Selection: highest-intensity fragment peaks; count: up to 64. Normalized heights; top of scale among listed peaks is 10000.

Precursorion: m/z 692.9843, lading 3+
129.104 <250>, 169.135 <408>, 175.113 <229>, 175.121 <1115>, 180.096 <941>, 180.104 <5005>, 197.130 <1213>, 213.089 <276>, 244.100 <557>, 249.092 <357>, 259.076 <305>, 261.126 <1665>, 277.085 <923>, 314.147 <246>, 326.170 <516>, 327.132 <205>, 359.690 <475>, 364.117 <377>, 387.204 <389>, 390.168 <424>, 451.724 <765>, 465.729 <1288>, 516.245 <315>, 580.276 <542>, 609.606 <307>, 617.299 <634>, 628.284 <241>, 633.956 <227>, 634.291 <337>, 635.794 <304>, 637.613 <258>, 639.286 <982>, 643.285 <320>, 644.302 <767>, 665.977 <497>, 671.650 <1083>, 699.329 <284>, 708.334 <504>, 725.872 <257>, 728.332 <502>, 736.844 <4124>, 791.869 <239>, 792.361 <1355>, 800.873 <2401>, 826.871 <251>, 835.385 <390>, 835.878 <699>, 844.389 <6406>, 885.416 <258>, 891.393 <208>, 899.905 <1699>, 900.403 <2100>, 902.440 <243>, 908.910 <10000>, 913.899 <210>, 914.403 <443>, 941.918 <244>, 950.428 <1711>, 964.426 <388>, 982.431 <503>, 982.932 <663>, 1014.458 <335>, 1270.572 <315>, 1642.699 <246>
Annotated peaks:
- y1, 175.121
- y5, 617.299
- y6++, 387.204
- y7, 902.440
- y7++, 451.724
- y8++, 516.245
- y9++, 580.276
- y10++, 644.302
- y11++, 708.334
- y12++, 736.844
- y13++, 800.873
- y14++, 844.389
- y15++, 908.910
- y16++, 982.431
- b2, 261.126
- b3, 390.168
- y7-NH3, 885.416
- y8-NH3, 1014.458
- y10-NH3, 1270.572
- y10-NH3++, 635.794
- y11-H2O++, 699.329
- y12-NH3++, 728.332
- y13-H2O++, 791.869
- y13-NH3++, 792.361
- y14-H2O++, 835.385
- y14-NH3++, 835.878
- y15-H2O++, 899.905
- y16-CH4SO++, 950.428
- b3-CH4SO, 326.170
- prec-CH4SO+++, 671.650
- int. M(+15.99)E-CO, 249.092
- int. M(+15.99)E-H2O, 259.076
- int. M(+15.99)E, 277.085
- int. QGQ, 314.147
- int. M(+15.99)ES, 364.117
- y15-H2O++ 13C, 900.403
- y16++ 13C, 982.932
Call: LM(+15.99)ESQGQQQEERGQQER
How sure: high
Precursor error: +1.0 ppm; Share of listed intensity explained: 74%; Species: Homo sapiens; Precursor neutral mass: 2075.931 Da; Stretches of unproven order: G13-E16

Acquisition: Sample source (organism): Homo sapiens. Recorded for this sample: clinical group: histologically normal; time: fetal; material: gut; extract: basic reversed-phase peptide fractionation; method: basic reversed-phase fractionation, LTQ Orbitrap Elite; fraction: 24. Note that fragmentation was by HCD.